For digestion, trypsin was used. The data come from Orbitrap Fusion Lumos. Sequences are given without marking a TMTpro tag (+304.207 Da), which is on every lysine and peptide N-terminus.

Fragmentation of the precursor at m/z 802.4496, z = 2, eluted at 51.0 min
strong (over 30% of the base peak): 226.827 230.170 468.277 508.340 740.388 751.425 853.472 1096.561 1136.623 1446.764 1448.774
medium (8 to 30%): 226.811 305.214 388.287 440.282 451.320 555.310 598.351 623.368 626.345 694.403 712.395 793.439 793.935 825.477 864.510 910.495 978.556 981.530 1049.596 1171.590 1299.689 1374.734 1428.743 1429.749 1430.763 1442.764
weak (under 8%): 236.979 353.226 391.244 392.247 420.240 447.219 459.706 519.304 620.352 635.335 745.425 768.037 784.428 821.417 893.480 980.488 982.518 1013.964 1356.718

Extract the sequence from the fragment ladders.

With m/z 802.4496 and charge 2+, the precursor has a neutral mass of 1602.885 Da.

The y series goes from the C-terminus, and its starting value is water plus a proton (19.018):
y1 451.320: +432.302 = K(+304.21)
y2 508.340: +57.020 = G
y3 623.368: +115.028 = a mass that would fit D
y4 694.403: +71.035 = A
y5 751.425: +57.022 = G
y6 864.510: +113.085 = L/I
y7 978.556: +114.046 = N
y8 1049.596: +71.040 = A
y9 1136.623: +87.027 = S
What remains between the final y ion and the whole peptide (MH+)? 467.27 = Y with the terminal +304.21

Here is the b series, read from the N-terminus and starting from a proton (1.007):
b1 468.277: +467.270 = Y with the terminal +304.21
b2 555.310: +87.033 = S
b3 626.345: +71.035 = A
b4 740.388: +114.043 = N
b5 853.472: +113.084 = L/I
b6 910.495: +57.023 = G
b7 981.530: +71.035 = A
b8 1096.561: +115.031 = a mass that would fit D
Between the last b ion and the whole peptide (MH+ - H2O): 489.32 = tentatively G + K(+304.21), order unknown

So far the sequence reads YSANLGA{115.031}GK, with masses in place of the unread parts. L = Leu or Ile.

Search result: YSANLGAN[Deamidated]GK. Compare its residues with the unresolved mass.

115.031 = N[Deamidated] (calculated 115.027)
Peptide mass: 1602.886 Da (calculated).

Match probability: 99%
Interpreted peaks:
y1 451.320
y2 508.340
y3 623.368
y4 694.403
y5 751.425
y6 864.510
y7 978.556
y8 1049.596
y9 1136.623
b1 468.277
b2 555.310
b3 626.345
b4 740.388
b5 853.472
b6 910.495
b7 981.530
b8 1096.561
a1 440.282
a3 598.351
a4 712.395
a5 825.477
precursor-H2O(2+) 793.439
precursor-NH3(2+) 793.935
whole tag 305.214